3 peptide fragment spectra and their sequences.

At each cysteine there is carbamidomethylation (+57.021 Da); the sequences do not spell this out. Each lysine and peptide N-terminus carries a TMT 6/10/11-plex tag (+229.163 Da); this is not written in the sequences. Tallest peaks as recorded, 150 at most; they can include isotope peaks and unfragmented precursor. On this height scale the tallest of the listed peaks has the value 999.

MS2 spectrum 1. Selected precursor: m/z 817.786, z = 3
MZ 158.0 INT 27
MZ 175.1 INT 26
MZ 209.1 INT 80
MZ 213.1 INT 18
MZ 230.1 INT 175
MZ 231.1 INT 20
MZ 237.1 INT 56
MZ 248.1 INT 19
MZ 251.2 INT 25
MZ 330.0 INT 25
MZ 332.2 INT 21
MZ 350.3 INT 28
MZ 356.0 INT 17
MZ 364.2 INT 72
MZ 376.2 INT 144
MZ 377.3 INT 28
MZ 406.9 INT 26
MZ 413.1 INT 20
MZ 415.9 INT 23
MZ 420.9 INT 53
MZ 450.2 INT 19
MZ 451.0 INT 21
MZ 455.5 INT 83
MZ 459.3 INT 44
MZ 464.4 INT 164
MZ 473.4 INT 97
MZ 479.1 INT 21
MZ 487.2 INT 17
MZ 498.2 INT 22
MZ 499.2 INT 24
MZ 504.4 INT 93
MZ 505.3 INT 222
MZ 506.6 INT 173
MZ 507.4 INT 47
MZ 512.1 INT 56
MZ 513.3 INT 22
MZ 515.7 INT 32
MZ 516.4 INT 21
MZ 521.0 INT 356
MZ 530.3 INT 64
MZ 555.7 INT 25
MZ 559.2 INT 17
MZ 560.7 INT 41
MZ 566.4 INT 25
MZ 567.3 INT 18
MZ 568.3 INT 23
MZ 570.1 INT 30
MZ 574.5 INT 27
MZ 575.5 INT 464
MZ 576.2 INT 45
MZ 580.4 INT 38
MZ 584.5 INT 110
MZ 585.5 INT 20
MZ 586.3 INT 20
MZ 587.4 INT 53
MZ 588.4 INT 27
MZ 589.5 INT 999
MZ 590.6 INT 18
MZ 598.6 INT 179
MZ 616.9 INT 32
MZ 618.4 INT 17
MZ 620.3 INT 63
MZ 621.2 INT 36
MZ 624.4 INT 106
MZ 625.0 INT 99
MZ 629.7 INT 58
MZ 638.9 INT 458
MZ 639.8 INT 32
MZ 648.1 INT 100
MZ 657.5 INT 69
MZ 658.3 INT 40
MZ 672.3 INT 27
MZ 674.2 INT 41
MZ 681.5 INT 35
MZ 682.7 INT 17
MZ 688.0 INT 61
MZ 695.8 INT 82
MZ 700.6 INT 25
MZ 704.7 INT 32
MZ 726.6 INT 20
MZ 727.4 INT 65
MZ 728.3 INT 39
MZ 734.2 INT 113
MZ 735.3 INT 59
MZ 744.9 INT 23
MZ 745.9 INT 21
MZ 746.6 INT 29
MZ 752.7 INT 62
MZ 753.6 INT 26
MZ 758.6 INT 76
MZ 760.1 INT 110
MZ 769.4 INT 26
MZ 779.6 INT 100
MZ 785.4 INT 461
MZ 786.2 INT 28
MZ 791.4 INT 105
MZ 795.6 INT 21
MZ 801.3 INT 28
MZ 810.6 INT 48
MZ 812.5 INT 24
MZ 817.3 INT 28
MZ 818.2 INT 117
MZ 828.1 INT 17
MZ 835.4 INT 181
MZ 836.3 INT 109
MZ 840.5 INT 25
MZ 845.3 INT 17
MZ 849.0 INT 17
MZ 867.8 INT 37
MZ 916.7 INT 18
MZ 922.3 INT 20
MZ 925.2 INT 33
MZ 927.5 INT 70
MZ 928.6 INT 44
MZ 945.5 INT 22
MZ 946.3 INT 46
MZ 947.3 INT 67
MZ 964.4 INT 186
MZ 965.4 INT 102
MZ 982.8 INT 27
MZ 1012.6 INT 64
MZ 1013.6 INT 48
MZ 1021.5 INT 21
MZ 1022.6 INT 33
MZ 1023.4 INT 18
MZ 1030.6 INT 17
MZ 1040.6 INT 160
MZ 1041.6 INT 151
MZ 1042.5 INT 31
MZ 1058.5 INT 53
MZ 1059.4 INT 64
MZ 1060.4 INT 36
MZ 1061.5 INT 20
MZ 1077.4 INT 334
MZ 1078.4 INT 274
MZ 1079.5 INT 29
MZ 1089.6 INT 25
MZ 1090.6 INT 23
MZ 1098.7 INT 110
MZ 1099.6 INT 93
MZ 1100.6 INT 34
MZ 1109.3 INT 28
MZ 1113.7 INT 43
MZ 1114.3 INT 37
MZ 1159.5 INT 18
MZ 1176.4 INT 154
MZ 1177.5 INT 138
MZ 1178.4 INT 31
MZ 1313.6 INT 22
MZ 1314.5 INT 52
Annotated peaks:
mz,ion
376.2,y1 +K
505.3,y2 +E
620.3,y3 +D
734.2,y4 +N
835.4,y5 +T
964.4,y6 +E
1077.4,y7 +L
1176.4,y8 +V
1313.6,y9 +H
598.6,y13 3+
587.4,b1 +K
727.4,b3-H3PO4
840.5,b4-H3PO4
927.5,b5-H3PO4
464.4,b5-H3PO4 2+
1040.6,b6-H3PO4
521.0,b6-H3PO4 2+
695.8,b9-H3PO4 2+
760.1,b10-H3PO4 2+
810.6,b11-H3PO4 2+
925.2,b13-H3PO4 2+
638.9,b8-H3PO4 2+ or b7 2+
785.4,prec-H3PO4 3+
377.3,y1 isotope
588.4,b1 isotope
728.3,b3-H3PO4 isotope
735.3,y4 isotope
836.3,y5 isotope
928.6,b5-H3PO4 isotope
965.4,y6 isotope
1078.4,y7 isotope
1177.5,y8 isotope
Match: KAS(+79.97)LSLHVLETNDEK (strong, 90%) / KASLS(+79.97)LHVLETNDEK (very weak, 10%)
These differ only in where the modification sits.
Calculated mass: 2450.3390 Da
Bond coverage: 11 of 14
Species: Homo sapiens

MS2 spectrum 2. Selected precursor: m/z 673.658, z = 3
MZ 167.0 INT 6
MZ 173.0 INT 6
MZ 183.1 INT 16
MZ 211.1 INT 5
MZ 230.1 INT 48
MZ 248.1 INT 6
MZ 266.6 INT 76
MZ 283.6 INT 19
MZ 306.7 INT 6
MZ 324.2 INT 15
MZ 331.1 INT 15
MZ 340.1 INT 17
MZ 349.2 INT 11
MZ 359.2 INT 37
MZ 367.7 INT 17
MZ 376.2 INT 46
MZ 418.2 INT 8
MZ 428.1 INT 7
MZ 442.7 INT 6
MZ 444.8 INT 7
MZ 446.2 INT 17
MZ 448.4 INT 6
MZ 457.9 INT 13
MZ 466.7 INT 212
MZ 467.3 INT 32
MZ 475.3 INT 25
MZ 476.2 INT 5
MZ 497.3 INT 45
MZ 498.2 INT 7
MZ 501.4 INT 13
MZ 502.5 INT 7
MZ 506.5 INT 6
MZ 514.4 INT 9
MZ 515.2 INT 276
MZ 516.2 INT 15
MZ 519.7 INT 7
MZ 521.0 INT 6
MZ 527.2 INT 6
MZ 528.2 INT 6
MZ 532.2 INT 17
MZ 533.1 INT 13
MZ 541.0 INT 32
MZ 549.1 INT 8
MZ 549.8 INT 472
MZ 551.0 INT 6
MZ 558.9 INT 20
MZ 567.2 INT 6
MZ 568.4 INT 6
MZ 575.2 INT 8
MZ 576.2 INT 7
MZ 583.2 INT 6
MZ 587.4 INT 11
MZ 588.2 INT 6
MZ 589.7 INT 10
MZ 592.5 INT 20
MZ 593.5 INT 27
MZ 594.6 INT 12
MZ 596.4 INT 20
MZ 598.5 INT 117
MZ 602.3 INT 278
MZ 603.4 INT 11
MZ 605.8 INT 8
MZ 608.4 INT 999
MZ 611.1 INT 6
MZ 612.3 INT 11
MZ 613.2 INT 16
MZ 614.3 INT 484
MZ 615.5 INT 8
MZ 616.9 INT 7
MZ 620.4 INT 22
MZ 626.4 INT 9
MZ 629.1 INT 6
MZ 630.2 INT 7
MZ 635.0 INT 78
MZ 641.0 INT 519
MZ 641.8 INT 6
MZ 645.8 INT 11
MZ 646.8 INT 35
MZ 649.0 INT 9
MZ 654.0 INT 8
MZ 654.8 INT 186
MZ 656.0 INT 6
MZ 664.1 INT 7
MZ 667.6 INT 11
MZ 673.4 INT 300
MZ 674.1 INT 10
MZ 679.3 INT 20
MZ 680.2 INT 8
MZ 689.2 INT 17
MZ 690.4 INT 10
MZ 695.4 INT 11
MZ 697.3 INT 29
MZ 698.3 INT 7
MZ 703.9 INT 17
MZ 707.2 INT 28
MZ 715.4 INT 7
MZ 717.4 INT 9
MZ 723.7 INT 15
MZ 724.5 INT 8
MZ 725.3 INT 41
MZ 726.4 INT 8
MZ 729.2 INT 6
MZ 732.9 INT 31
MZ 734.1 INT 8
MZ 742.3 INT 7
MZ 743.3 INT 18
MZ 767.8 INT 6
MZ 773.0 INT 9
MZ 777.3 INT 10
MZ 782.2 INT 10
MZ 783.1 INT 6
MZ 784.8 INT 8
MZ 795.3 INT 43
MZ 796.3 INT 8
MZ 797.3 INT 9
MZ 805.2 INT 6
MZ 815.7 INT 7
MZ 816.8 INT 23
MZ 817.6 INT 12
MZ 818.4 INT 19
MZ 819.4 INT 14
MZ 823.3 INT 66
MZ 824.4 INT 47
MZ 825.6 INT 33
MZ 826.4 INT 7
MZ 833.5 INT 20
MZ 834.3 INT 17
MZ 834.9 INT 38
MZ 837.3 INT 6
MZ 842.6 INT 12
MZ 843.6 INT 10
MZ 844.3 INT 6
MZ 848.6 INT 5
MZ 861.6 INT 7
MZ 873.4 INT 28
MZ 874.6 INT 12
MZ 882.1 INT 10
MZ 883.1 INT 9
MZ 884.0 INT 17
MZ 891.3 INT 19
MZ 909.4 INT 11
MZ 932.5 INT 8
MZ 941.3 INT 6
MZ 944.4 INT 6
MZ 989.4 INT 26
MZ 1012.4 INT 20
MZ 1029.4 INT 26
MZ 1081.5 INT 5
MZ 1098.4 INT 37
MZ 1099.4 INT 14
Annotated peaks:
mz,ion
376.2,y1 +K
266.6,y2 2+ +R
466.7,y6 2+
598.5,y8 2+ +PS(+79.97)
823.3,b5
1098.4,y8-H3PO4
654.8,y10-H3PO4 2+
725.3,b5-H3PO4
989.4,b7-H3PO4
515.2,b3-H3PO4 or y2-NH3
549.8,y8-H3PO4 2+ or y7 2+
641.0,prec-H3PO4 3+
726.4,b5-H3PO4 isotope
Match: ESS(+79.97)PIPS(+79.97)PTSDRK (strong, 90%)
Calculated mass: 2017.9528 Da
Bond coverage: 4 of 12
Species: Homo sapiens

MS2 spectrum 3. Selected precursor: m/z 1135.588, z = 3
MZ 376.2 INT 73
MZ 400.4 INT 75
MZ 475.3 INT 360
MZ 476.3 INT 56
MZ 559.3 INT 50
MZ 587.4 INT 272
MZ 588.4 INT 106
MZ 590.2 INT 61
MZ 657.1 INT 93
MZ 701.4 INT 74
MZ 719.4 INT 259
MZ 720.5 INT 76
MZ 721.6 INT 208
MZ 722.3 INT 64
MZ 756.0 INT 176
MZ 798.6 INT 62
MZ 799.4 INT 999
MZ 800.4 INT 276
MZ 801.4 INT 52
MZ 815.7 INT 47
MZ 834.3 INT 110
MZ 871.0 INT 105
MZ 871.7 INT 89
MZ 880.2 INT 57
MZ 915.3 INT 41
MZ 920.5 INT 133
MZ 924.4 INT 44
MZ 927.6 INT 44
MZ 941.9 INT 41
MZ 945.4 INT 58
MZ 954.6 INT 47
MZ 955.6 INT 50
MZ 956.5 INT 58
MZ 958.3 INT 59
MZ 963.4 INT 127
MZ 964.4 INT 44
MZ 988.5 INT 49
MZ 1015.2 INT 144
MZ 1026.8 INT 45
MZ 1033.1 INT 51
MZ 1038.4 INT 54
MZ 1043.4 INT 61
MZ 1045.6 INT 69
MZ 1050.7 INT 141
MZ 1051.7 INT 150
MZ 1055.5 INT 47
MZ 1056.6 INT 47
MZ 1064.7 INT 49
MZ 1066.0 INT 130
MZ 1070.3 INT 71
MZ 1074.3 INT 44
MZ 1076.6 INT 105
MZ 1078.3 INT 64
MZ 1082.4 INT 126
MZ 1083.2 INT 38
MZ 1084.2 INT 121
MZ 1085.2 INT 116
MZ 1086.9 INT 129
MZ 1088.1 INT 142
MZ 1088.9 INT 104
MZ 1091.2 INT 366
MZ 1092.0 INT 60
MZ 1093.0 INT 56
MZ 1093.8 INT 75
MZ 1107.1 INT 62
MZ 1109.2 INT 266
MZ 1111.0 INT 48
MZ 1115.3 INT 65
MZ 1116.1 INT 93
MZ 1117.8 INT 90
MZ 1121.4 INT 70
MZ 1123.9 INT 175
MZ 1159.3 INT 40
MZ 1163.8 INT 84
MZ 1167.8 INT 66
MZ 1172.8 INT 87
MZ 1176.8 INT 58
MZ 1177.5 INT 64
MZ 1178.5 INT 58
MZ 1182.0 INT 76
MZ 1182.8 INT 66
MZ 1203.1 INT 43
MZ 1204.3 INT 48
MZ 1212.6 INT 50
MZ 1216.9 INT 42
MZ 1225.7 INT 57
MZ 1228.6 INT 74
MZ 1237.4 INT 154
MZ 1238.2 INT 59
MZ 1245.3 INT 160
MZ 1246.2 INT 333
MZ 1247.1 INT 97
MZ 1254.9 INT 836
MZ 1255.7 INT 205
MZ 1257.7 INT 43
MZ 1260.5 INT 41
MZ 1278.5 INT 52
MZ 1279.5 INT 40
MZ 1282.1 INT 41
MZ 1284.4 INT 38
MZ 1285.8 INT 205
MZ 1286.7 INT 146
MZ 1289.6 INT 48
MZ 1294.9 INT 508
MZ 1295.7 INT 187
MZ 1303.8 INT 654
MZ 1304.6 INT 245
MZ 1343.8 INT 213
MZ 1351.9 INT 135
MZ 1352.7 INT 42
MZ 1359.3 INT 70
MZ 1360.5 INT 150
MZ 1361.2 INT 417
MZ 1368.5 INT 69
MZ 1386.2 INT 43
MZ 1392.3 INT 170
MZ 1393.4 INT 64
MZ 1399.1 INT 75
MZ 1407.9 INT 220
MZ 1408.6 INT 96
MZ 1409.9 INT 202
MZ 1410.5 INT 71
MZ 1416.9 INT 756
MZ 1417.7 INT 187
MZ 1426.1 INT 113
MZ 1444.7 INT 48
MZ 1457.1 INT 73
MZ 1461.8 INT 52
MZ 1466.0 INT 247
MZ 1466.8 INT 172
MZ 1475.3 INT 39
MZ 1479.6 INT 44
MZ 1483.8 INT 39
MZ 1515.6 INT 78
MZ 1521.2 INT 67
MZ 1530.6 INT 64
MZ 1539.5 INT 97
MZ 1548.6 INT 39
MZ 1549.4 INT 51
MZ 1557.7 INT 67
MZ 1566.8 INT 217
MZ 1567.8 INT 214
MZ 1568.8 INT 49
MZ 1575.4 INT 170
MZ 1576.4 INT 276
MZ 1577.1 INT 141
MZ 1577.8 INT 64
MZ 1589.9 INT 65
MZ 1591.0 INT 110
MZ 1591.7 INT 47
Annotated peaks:
mz,ion
376.2,y1 +K
475.3,y2 +V
719.4,y4 +ED
834.3,y5 +D
963.4,y6 +E
1076.6,y7 +I
1177.5,y8 +T
1479.6,y11 +SNT
1566.8,y12 +S
1225.7,y17 2+
1303.8,y19 2+ +GV
1361.2,y20 2+ +D
1409.9,y21 2+ +P
587.4,b1 +K
799.4,b3 +PD
955.6,b5 +GV
657.1,b6 2+ +K
721.6,b7 2+ +E
1343.8,b18 2+
1466.0,b20 2+ +ED
701.4,y4-H2O
1254.9,y19-H3PO4 2+
756.0,b8-H3PO4 2+
871.0,b10-H3PO4 2+
958.3,b12-H3PO4 2+
1015.2,b13-H3PO4 2+
1066.0,b14-H3PO4 2+
1116.1,b15-H3PO4 2+
1172.8,b16-H3PO4 2+
1359.3,b19-H3PO4 2+
1416.9,b20-H3PO4 2+
1294.9,b18-H3PO4 2+ or b6-H2O
476.3,y2 isotope
588.4,b1 isotope
720.5,y4 isotope
800.4,b3 isotope
964.4,y6 isotope
1178.5,y8 isotope
1567.8,y12 isotope
Match: KPDGVKES(+79.97)TESSNTTIEDEDVK (strong, 85%) / KPDGVKEST(+79.97)ESSNTTIEDEDVK (very weak, 5%)
These differ only in where the modification sits.
Calculated mass: 3403.7419 Da
Bond coverage: 15 of 21
Species: Homo sapiens

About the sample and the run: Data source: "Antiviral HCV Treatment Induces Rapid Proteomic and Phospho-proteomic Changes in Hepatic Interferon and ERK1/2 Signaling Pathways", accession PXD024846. Material from Homo sapiens was analysed. Acquisition instrument: Orbitrap Fusion. The fragment scans are low resolution (about ±0.5 m/z).